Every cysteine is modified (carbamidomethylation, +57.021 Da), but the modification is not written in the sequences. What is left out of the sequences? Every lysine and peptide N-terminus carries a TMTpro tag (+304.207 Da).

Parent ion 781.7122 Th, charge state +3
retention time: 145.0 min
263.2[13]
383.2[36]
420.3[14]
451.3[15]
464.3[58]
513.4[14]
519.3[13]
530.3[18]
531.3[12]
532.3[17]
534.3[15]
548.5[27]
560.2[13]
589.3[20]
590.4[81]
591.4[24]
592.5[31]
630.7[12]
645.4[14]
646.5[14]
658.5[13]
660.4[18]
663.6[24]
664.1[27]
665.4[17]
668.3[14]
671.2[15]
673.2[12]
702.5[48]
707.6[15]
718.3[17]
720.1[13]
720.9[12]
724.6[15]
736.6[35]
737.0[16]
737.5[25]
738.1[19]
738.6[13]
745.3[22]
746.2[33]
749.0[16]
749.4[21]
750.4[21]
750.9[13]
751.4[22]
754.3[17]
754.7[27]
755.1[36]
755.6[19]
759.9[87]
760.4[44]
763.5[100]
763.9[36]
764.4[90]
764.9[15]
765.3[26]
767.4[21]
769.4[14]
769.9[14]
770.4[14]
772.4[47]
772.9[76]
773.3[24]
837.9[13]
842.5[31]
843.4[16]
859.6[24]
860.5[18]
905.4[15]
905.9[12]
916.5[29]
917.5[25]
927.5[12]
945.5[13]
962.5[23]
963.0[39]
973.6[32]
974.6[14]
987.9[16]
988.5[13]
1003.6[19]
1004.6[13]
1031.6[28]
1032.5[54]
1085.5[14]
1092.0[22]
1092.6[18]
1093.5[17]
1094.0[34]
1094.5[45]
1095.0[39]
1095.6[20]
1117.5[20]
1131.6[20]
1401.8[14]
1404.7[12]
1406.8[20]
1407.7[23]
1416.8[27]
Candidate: DNPATGQQNADEGSERPPR
Probability correct: 0.90
Other contenders: none close
Mods: only the fixed ones
Chemical formula: C88[13C]7H152N30[15N]2O37
Error: -1.0 ppm
Matched intensity: 12%
Backbone bonds with an ion: 6 of 18
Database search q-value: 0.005
From protein: Pleckstrin homology domain-containing family G member 1 (PLEKHG1, Q9ULL1)
Protein positions: 70-88
Protein's organism: Homo sapiens
Measured neutral mass: 2342.115 Da
Order not shown by the fragments: P3-A4, T5-Q7, Q8-D11, E12-R16, P17-R19
Matched peaks: 927.5 -> y8; 464.3 -> y8++; 905.4 -> y17++; 962.5 -> y18++; 420.3 -> b1; 534.3 -> b2; 702.5 -> b4; 988.5 -> b7; 1416.8 -> b11; 987.9 -> b16++; 842.5 -> b6-H2O; 843.4 -> b6-H2O M+1

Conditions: Derived from Homo sapiens. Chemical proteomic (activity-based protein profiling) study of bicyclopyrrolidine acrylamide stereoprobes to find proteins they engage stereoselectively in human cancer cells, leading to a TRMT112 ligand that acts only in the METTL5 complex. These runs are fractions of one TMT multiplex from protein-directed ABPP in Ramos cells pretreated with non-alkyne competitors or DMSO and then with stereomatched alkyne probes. Sample details: strain: Ramos; material: cells; extract: streptavidin enrichment of probe-labelled proteins (protein-directed ABPP); method: TMT multiplex, MS3, Orbitrap; multiplexed conditions: DMSO or competitors FWG-1A, FWG-1B, FWG-2A, FWG-2B (50 µM, 3 h) followed by alkyne probes FWG-3A, FWG-3B, FWG-4A, FWG-4B (10 µM, 1 h); fraction: 02. The enzyme used for digestion was trypsin. Precursor fragmentation: CID. Fragment tolerance: 0.5 m/z.